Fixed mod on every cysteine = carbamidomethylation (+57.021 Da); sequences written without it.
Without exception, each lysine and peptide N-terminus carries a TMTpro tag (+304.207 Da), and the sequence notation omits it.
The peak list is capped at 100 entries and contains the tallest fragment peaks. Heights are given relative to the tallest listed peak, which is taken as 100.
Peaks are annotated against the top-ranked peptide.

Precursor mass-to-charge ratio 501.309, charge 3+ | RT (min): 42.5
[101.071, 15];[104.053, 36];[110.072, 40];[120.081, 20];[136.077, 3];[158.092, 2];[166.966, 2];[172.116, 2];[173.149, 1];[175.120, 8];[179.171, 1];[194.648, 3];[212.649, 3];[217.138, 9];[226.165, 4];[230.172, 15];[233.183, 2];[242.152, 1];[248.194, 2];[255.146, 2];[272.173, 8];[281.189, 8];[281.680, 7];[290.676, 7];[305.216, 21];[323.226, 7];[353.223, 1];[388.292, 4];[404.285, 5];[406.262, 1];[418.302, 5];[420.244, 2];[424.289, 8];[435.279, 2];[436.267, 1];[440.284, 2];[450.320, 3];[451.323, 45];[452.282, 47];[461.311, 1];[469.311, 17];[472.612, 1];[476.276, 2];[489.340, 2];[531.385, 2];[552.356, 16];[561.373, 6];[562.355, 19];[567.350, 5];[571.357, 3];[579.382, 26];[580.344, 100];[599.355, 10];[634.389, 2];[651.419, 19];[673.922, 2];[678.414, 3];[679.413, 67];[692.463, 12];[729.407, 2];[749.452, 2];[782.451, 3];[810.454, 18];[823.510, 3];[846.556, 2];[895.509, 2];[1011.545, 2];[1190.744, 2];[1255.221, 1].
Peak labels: y1 451.32, y1++ 226.17, y2 579.38, y3 692.46, y4 823.51, b1 452.28, b2 580.34, b3 679.41, b4 810.45, y2-H2O 561.37, y2-NH3 562.36, y2-NH3++ 281.68, a1 424.29, a2 552.36, a3 651.42, int(IQ) 242.15, imm(Q) 101.07, imm(M) 104.05, imm(F) 120.08, whole tag 305.22
Candidate peptides:
1. FQVMIQK, 99%
Molecular formula: C57[13C]14H118N12[15N]4O16S
Explained intensity: 69%
Cleavages seen: 6 of 6
Source protein: Trafficking protein particle complex subunit 6B (Trappc6b, Q9D289)

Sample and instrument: Taxonomy: Mus musculus. Digestion: trypsin. Instrument used: Orbitrap Fusion Lumos.